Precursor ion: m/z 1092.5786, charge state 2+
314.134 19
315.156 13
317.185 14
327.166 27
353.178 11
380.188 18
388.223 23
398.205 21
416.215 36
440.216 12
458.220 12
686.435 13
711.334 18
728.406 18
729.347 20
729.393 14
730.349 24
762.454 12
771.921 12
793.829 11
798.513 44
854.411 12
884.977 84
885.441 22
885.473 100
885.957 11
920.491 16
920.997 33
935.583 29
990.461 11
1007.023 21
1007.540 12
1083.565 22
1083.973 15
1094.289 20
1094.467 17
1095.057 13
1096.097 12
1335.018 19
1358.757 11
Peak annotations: 314.134 (internal-PES) | 327.166 (b4-H2O) | 398.205 (b5-H2O) | 416.215 (b5) | 711.334 (b8-H2O) | 728.406 (y12++) | 729.347 (b8) | 771.921 (y13++) | 798.513 (y7) | 884.977 (y15++) | 885.473 (y15++ isotope) | 920.491 (y16++) | 920.997 (y16++ isotope) | 935.583 (y8) | 1083.565 (prec-H2O++) | 1358.757 (y11)
Best match: TATAAPESPEFFHLANLIVR
Conf.: fairly confident
Other contenders: n/a
Modified residues: none
Theoretical neutral mass: 2183.1375 Da
Precursor error: +2.4 ppm
Share of listed intensity explained: 58%
Backbone bonds with an ion: 7 of 19
Measured neutral mass: 2183.143 Da

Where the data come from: The sample was obtained from Adineta vaga. Sample details: material: whole animal soluble protein extract. The proteins underwent trypsin digestion. Data were collected on timsTOF Pro.